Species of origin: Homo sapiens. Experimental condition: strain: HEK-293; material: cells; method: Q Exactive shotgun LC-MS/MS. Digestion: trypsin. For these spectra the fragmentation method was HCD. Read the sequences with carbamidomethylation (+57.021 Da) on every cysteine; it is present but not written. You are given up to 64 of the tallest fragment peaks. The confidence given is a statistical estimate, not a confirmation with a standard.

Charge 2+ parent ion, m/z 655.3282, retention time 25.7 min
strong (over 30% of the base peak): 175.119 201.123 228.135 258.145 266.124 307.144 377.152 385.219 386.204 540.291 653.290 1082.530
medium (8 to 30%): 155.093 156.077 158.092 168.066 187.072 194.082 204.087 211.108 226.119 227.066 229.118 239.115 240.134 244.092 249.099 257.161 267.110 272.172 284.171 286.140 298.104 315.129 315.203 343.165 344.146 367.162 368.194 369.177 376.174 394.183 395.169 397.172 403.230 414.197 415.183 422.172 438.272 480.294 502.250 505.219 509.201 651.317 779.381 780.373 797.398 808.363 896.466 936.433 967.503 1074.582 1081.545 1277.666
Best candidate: VQDAVQQ[+0.9840]HQQK (60%); or VQDAVQ[+0.9840]QHQQK (35%)
Peak labels under the best match: 1082.530 -> y9 | 386.204 -> y3-NH3 | 540.291 -> y4 | 228.135 -> b2 | 258.145 -> y2-NH3 | 385.219 -> y3-H2O | 896.466 -> y7 | 797.398 -> y6 | 343.165 -> b3 | 780.373 -> y6-NH3 | 211.108 -> b2-NH3 | 257.161 -> y2-H2O | 394.183 -> internal HQQ | 967.503 -> y8 | 397.172 -> b4-NH3 | 414.197 -> b4 | 315.129 -> internal QDA | 395.169 -> internal QQ[+0.9840]H | 286.140 -> internal DAV | 403.230 -> y3